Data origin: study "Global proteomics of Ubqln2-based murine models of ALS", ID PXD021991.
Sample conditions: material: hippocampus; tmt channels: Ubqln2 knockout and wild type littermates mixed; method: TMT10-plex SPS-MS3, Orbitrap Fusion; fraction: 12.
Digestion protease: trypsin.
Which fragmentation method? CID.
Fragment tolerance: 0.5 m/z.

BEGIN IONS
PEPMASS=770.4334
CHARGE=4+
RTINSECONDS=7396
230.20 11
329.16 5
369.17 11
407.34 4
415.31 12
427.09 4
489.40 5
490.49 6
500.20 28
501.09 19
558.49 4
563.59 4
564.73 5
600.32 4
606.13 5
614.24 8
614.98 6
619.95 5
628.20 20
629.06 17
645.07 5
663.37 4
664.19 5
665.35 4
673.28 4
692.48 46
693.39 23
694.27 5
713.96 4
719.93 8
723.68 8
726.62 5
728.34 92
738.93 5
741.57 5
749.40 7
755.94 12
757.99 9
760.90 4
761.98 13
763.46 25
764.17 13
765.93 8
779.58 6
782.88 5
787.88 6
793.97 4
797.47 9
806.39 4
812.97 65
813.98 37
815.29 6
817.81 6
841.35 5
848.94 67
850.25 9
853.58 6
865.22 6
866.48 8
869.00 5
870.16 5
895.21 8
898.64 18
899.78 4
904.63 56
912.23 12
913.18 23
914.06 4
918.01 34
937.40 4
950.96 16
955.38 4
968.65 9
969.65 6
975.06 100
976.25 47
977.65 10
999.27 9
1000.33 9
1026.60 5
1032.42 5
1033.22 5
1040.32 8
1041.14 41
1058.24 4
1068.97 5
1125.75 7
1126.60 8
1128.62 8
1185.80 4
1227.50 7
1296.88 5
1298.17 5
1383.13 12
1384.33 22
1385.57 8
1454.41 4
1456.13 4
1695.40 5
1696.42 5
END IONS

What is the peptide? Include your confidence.
(tmt)-VGSSLRPSLEAQAVAPSAEWSK(tmt)PPR
Certainty: 99%

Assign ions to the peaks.
ion	m/z
b1	329.16
y3	369.17
b6^2+	415.31
y6^2+	500.20
b10^2+	628.20
b5	673.28
y10^2+	692.48
y4	726.62
b12^2+	728.34
b13^2+	763.46
y13^2+ or b14^2+	812.97
b15^2+	848.94
b22^3+	904.63
b19^2+	1040.32
y19^2+	1125.75
b9	1126.60
y7	1128.62

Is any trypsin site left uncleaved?
Zero missed sites.

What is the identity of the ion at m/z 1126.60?
m/z 1126.60: b9, the first 9 residues (VGSSLRPSL), charge 1+.

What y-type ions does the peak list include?
y3, y4, y6, y7, y10 and y19.

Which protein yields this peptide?
Protein bassoon (Bsn, O88737, Mus musculus), residues 740 to 764.